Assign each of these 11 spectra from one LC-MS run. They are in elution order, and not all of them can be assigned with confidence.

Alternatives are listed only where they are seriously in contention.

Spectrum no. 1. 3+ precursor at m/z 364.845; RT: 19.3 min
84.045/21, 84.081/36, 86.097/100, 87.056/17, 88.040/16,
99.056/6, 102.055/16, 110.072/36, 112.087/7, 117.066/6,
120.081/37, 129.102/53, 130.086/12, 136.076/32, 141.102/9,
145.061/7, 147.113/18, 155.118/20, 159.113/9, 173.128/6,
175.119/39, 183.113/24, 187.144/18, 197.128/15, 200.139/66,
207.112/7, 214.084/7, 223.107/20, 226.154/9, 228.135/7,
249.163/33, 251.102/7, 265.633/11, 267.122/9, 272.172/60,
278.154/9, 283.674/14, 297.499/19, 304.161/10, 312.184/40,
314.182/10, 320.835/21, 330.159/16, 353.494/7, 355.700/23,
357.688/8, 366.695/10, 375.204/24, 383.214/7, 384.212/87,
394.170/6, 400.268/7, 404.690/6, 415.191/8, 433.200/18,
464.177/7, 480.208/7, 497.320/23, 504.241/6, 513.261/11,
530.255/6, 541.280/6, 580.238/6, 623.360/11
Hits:
#1 NLGSGS[Phospho]PKPR [0.99]
Modifications: phosphorylation on S6
Formula: C42H74N15O17P
Intensity explained: 50%
Bond coverage: 6 of 9
Organism: Mus musculus
Peak identities: {"y_1+": 175.119, "y_2+": 272.172, "y_3+": 400.268, "y_4+": 497.320, "y_4++": 249.163, "y_7++": 404.690, "y_8++": 433.200, "b_2+": 228.135, "y_5-H3PO4++": 283.674, "y_6-H3PO4+": 623.360, "y_6-H3PO4++": 312.184, "y_7-H3PO4++": 355.700, "y_8-H3PO4++": 384.212, "a_1+": 87.056, "a_2+": 200.139, "GS-CO internal": 117.066, "GS internal": 145.061, "PK internal": 226.154, "immonium K-NH3": 84.081, "immonium L/I": 86.097, "immonium R-NH3": 112.087}

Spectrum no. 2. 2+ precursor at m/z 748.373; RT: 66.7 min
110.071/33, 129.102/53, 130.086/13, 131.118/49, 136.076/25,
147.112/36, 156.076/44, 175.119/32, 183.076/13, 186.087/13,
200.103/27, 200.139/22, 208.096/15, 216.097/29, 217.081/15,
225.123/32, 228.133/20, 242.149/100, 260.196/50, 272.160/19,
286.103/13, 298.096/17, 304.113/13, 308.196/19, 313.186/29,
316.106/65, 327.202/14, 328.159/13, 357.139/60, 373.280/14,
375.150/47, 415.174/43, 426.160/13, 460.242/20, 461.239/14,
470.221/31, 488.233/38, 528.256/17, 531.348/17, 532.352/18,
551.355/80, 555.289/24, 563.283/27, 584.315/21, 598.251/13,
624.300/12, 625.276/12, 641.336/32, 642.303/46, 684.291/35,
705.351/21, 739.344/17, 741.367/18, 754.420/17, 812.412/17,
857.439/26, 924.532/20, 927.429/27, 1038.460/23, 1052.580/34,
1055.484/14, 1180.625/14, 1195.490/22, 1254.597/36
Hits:
#1 LQAQQDAVNIVC[Carbamidomethyl]H [0.99]
Modifications: carbamidomethylation on C12
Formula: C62H102N20O21S
Intensity explained: 35%
Bond coverage: 11 of 12
Organism: Mus musculus
Peak identities: {"y_1+": 156.076, "y_2+": 316.106, "y_3+": 415.174, "y_4+": 528.256, "y_5+": 642.303, "y_6+": 741.367, "y_7+": 812.412, "y_8+": 927.429, "y_9+": 1055.484, "y_11+": 1254.597, "b_2+": 242.149, "b_3+": 313.186, "b_11+": 1180.625, "y_2-H2O+": 298.096, "y_5-NH3+": 625.276, "y_9-NH3+": 1038.460, "b_2-NH3+": 225.123, "VNI internal": 327.202, "QAQ internal": 328.159, "immonium H": 110.071}

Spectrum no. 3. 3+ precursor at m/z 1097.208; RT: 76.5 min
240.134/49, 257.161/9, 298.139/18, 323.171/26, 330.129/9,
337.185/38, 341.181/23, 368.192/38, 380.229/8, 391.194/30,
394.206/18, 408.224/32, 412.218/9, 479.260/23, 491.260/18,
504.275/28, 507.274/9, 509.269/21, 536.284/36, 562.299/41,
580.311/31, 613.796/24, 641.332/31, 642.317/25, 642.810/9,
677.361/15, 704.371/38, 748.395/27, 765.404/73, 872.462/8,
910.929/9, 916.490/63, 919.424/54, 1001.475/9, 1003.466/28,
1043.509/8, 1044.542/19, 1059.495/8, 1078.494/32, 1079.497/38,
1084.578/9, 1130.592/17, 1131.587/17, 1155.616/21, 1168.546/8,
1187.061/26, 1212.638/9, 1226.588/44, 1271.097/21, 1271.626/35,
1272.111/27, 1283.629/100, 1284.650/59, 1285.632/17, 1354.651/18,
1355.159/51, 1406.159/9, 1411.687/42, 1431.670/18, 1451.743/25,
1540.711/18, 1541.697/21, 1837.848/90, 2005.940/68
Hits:
#1 APAPAATPAPAPAAQPAPAEEGAGPGAC[Carbamidomethyl]SLHLSER via the M+1 peak [0.99]
Modifications: carbamidomethylation on C28
Formula: C141H222N42O47S
Intensity explained: 70%
Bond coverage: 21 of 34
Organism: Mus musculus
Peak identities: {"y_3+": 391.194, "y_4+": 504.275, "y_5+": 641.332, "y_8+": 1001.475, "y_11+": 1226.588, "y_11++": 613.796, "y_12+": 1283.629, "y_12++": 642.317, "y_13+": 1354.651, "y_14+": 1411.687, "y_15+": 1540.711, "y_18+": 1837.848, "y_18++": 919.424, "y_20+": 2005.940, "y_20++": 1003.466, "y_24++": 1187.061, "y_26++": 1271.097, "y_28++": 1355.159, "b_3+": 240.134, "b_4+": 337.185, "b_5+": 408.224, "b_6+": 479.260, "b_7+": 580.311, "b_8+": 677.361, "b_9+": 748.395, "b_11+": 916.490, "b_13+": 1084.578, "b_14+": 1155.616, "b_17+": 1451.743, "y_7-H2O++": 412.218, "y_18-NH3++": 910.929, "b_7-H2O+": 562.299, "a_5+": 380.229, "PAE internal": 298.139, "AEE internal": 330.129, "PAAT internal": 341.181, "PAAQ internal": 368.192, "QPAP internal": 394.206, "PAPAAT internal": 509.269, "PAPAAQ internal": 536.284}

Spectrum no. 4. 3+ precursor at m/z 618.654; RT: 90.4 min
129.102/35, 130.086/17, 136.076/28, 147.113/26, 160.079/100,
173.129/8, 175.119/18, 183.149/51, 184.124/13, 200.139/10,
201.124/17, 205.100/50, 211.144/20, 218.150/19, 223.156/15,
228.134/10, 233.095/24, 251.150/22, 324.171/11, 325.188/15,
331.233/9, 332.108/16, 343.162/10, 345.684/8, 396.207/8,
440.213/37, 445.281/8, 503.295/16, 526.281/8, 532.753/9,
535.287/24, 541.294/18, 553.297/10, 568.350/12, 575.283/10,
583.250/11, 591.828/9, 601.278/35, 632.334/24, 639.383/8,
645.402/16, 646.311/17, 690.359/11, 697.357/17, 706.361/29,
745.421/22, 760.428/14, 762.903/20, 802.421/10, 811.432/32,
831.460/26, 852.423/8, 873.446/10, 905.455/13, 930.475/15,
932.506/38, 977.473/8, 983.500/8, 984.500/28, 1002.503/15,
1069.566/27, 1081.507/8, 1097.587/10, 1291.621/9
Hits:
#1 MTPINDLHTADSLNLAK [0.99]
Modifications: none
Formula: C79H132N22O27S
Intensity explained: 49%
Bond coverage: 13 of 16
Organism: Mus musculus
Peak identities: {"y_1+": 147.113, "y_2+": 218.150, "y_3+": 331.233, "y_4+": 445.281, "y_6+": 645.402, "y_7+": 760.428, "y_8+": 831.460, "y_9+": 932.506, "y_10+": 1069.566, "y_10++": 535.287, "y_11++": 591.828, "y_13++": 706.361, "y_14++": 762.903, "y_15++": 811.432, "y_15+++": 541.294, "b_2+": 233.095, "y_1-H2O+": 129.102, "y_1-NH3+": 130.086, "y_2-H2O+": 200.139, "y_2-NH3+": 201.124, "y_10-H2O++": 526.281, "y_13-H2O++": 697.357, "y_15-H2O++": 802.421, "a_2+": 205.100, "PIN internal": 325.188, "IND internal": 343.162, "PIND internal": 440.213, "PINDL internal": 553.297, "PINDLH internal": 690.359}

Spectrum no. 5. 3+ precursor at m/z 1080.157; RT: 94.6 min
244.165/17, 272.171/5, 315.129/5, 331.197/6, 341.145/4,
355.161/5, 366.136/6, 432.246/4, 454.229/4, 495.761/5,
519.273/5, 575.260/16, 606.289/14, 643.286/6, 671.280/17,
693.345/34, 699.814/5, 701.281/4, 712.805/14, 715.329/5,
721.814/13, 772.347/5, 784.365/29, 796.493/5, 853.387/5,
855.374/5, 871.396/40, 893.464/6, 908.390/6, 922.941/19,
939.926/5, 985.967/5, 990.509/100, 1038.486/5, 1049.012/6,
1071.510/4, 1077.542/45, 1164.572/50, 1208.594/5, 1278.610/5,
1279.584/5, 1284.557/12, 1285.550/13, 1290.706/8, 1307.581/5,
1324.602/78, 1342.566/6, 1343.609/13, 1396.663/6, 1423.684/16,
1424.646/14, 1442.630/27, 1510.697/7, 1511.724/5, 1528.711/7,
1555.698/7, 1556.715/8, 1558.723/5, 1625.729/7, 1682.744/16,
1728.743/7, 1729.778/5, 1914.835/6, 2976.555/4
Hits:
#1 DMSSLHISPNSDTGLGDSVC[Carbamidomethyl]SSPSISSSTSPK via the M+1 peak [0.99]
Modifications: carbamidomethylation on C20
Formula: C130H213N37O55S2
Intensity explained: 72%
Bond coverage: 19 of 31
Organism: Mus musculus
Peak identities: {"y_2+": 244.165, "y_3+": 331.197, "y_4+": 432.246, "y_5+": 519.273, "y_7+": 693.345, "y_9+": 893.464, "y_10+": 990.509, "y_10++": 495.761, "y_11+": 1077.542, "y_12+": 1164.572, "y_13+": 1324.602, "y_14+": 1423.684, "y_15+": 1510.697, "y_16+": 1625.729, "y_17+": 1682.744, "b_6+": 671.280, "b_7+": 784.365, "b_8+": 871.396, "b_12+": 1284.557, "b_14+": 1442.630, "b_14++": 721.814, "b_15+": 1555.698, "y_13-NH3+": 1307.581, "y_27-H2O++": 1343.609, "b_8-H2O+": 853.387, "b_14-H2O++": 712.805, "b_17-H2O++": 855.374, "a_6+": 643.286, "b_12+ isotope": 1285.550}

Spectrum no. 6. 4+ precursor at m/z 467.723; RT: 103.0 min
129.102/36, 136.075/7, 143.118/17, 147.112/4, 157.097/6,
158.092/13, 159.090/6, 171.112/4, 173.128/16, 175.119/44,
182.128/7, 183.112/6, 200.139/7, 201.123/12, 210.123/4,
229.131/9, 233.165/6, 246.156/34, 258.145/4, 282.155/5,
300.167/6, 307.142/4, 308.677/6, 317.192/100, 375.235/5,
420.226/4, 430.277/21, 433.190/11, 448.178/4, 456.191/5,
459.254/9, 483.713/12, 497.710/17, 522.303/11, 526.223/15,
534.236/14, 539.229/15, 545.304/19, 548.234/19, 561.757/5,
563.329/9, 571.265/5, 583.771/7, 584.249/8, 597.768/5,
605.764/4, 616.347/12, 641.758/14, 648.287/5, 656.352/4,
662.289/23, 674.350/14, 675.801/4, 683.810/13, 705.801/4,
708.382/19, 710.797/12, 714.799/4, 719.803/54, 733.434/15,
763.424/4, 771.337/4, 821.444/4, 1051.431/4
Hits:
#1 GVGIISEGNETVEDIAAR and a calcium ion in place of two protons (+37.947 Da), position not fixed by the fragments [0.90]
Peak identities: {"y_1+": 175.119, "y_2+": 246.156, "y_3+": 317.192, "y_4+": 430.277, "y_5+": 545.304, "y_6+": 674.350, "y_13++": 714.799, "y_14++": 771.337, "b_2+": 157.097, "y_1-NH3+": 158.092, "y_2-NH3+": 229.131, "y_3-NH3+": 300.167, "a_2+": 129.102, "GI-CO internal": 143.118, "GI internal": 171.112, "IS-CO internal": 173.128, "IS-H2O internal": 183.112, "IS internal": 201.123}

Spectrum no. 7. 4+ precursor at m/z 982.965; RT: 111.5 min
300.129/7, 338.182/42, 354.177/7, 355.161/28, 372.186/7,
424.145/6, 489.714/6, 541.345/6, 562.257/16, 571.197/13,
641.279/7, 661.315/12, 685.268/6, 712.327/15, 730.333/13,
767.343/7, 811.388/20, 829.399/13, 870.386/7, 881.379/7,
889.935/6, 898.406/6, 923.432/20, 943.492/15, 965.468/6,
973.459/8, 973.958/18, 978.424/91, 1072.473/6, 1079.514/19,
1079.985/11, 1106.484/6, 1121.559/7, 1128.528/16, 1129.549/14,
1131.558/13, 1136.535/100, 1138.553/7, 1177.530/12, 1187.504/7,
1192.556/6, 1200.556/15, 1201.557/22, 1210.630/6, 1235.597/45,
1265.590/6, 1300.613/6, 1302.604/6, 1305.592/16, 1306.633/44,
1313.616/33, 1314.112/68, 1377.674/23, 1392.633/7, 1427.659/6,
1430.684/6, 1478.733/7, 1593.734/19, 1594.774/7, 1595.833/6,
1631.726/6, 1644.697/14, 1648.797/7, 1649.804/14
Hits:
#1 EENSEISVNAGGIPEQIQSLSVHDSQAQPNANEDYR via the M+3 peak [0.85]
Modifications: none
Formula: C162H253N49O65
Intensity explained: 53%
Bond coverage: 14 of 35
Organism: Mus musculus
Peak identities: {"y_2+": 338.182, "y_6+": 767.343, "y_7+": 881.379, "y_8+": 978.424, "y_8++": 489.714, "y_9+": 1106.484, "y_10+": 1177.530, "y_11+": 1305.592, "y_12+": 1392.633, "y_14+": 1644.697, "y_19++": 1079.985, "y_20++": 1136.535, "y_21++": 1200.556, "y_23++": 1313.616, "b_12+": 1187.504, "b_13+": 1300.613, "b_5-H2O+": 571.197, "b_6-NH3+": 685.268, "b_8-H2O+": 870.386, "b_23-NH3++": 1201.557, "b_25-NH3++": 1302.604, "NAN internal": 300.129, "PEQ internal": 355.161, "SVNA internal": 372.186, "y_23++ isotope": 1314.112}

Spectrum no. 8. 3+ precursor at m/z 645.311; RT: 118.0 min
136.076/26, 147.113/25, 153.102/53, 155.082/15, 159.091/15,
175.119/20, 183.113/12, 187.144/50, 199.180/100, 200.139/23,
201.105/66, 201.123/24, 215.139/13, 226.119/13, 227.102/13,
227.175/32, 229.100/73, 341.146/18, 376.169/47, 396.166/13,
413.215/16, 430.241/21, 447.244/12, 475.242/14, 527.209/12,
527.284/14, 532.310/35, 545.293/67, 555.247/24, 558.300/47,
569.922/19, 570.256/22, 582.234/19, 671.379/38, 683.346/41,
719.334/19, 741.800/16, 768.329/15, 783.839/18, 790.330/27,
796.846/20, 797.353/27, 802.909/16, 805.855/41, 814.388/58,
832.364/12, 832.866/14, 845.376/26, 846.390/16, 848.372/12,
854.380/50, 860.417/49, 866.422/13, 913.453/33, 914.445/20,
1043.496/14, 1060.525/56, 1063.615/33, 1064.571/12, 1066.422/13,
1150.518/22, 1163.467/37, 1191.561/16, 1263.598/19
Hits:
#1 IIPGADADVVVWDPEATK with a calcium ion in place of two protons (+37.947 Da) (unlocalised) [0.40]
Peak identities: {"y_1+": 147.113, "y_5+": 545.293, "y_15++": 805.855, "y_16++": 854.380, "y_16+++": 569.922, "b_2+": 227.175, "y_5-H2O+": 527.284, "y_15-H2O++": 796.846, "y_16-H2O++": 845.376, "a_2+": 199.180, "PGA internal": 226.119, "immonium W": 159.091, "y_16+++ isotope": 570.256, "y_15-H2O++ isotope": 797.353}

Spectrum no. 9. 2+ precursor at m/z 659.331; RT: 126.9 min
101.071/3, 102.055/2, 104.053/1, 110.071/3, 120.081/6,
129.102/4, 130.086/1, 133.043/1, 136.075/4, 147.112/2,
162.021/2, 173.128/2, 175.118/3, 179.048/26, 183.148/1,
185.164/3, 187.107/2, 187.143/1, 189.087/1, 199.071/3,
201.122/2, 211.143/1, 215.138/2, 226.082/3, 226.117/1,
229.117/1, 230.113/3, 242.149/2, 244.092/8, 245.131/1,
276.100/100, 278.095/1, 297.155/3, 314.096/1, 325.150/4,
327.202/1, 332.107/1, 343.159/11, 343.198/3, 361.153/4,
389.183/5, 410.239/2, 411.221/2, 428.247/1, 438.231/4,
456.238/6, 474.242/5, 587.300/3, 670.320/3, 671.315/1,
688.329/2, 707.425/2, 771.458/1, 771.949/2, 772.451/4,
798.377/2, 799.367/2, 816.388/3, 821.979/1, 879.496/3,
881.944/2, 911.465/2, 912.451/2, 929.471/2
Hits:
#1 ENVIMTQILPC[Carbamidomethyl] [0.99]
Modifications: carbamidomethylation on C11
Formula: C56H96N14O18S2
Intensity explained: 73%
Bond coverage: 8 of 10
Organism: Mus musculus
Peak identities: {"y_1+": 179.048, "y_2+": 276.100, "y_3+": 389.183, "b_2+": 244.092, "b_3+": 343.159, "b_4+": 456.238, "b_6+": 688.329, "b_7+": 816.388, "b_8+": 929.471, "b_2-H2O+": 226.082, "b_3-H2O+": 325.150, "b_4-H2O+": 438.231, "b_6-H2O+": 670.320, "b_7-H2O+": 798.377, "b_7-NH3+": 799.367, "b_8-H2O+": 911.465, "b_8-NH3+": 912.451, "a_1+": 102.055, "a_4+": 428.247, "LP-CO internal": 183.148, "LP internal": 211.143, "TQ internal": 230.113, "QI internal": 242.149, "IM internal": 245.131, "NVI internal": 327.202, "TQI internal": 343.198, "MTQ internal": 361.153, "immonium Q": 101.071, "immonium M": 104.053, "immonium C(cam)": 133.043}

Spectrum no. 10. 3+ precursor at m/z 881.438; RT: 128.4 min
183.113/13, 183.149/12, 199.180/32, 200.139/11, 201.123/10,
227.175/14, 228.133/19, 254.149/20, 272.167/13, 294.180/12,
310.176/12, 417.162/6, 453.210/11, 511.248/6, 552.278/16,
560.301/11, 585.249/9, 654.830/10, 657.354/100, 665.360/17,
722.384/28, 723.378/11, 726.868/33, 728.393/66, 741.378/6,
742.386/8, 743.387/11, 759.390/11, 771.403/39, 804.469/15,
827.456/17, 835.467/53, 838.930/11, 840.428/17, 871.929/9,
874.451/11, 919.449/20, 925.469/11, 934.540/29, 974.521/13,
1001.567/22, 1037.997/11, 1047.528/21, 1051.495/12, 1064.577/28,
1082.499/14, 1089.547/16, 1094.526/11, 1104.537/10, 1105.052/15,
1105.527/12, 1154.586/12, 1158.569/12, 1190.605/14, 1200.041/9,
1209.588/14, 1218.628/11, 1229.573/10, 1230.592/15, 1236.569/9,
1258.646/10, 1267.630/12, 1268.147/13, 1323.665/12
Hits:
#1 HSVEVLGIVSDDAETDFVAPGENLK via the M+1 peak [0.99]
Modifications: none
Formula: C115H181N29O42
Intensity explained: 37%
Bond coverage: 13 of 24
Organism: Mus musculus
Peak identities: {"y_5+": 560.301, "y_6+": 657.354, "y_7+": 728.393, "y_8+": 827.456, "y_9+": 974.521, "y_10+": 1089.547, "y_11+": 1190.605, "b_4+": 453.210, "b_5+": 552.278, "b_6+": 665.360, "b_7+": 722.384, "b_8+": 835.467, "b_9+": 934.540, "VSDD internal": 417.162, "PGENL internal": 511.248}

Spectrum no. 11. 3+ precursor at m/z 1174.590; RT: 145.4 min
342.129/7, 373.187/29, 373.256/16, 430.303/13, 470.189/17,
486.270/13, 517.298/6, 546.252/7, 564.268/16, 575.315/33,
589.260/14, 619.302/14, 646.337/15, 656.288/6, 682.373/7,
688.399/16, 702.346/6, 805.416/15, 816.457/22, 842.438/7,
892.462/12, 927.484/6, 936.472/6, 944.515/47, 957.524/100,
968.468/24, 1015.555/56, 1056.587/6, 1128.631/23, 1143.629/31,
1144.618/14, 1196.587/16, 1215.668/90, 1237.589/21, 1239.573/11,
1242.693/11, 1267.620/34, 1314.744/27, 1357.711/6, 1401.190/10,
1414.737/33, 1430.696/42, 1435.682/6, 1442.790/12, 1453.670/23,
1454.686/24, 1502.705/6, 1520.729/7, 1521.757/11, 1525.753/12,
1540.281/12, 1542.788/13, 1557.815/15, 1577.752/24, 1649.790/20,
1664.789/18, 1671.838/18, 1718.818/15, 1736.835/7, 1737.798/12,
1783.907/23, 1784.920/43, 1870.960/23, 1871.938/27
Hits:
#1 SEPQFIQLDSHGNPVSPEDQVSLAQQISDVVR via the M+2 peak [0.99]
Modifications: none
Formula: C151H239N43O54
Intensity explained: 53%
Bond coverage: 16 of 31
Organism: Mus musculus
Peak identities: {"y_3+": 373.256, "y_5+": 575.315, "y_6+": 688.399, "y_7+": 816.457, "y_8+": 944.515, "y_9+": 1015.555, "y_10+": 1128.631, "y_11+": 1215.668, "y_12+": 1314.744, "y_13+": 1442.790, "y_14+": 1557.815, "y_16+": 1783.907, "y_16++": 892.462, "y_17+": 1870.960, "b_5+": 589.260, "b_6+": 702.346, "b_13+": 1453.670, "b_15+": 1649.790, "b_16+": 1736.835, "y_8-NH3+": 927.484, "y_26-NH3++": 1401.190, "b_16-H2O+": 1718.818, "b_31-NH3++": 1664.789, "PED internal": 342.129, "PQF internal": 373.187, "PEDQ internal": 470.189, "PQFI internal": 486.270, "PEDQVS internal": 656.288, "b_13+ isotope": 1454.686, "y_16+ isotope": 1784.920}

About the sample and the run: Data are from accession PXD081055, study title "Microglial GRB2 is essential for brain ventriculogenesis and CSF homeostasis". The sample is from Mus musculus. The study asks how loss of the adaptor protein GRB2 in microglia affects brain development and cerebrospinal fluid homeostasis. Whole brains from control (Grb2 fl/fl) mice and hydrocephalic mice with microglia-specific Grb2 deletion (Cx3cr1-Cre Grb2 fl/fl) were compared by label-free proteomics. Experimental condition: material: whole brain; genotype: microglia-specific Grb2 knockout (Cx3cr1-Cre Grb2 fl/fl); health: hydrocephalus. The proteins had been digested by trypsin. Acquired on Q Exactive Plus with HCD.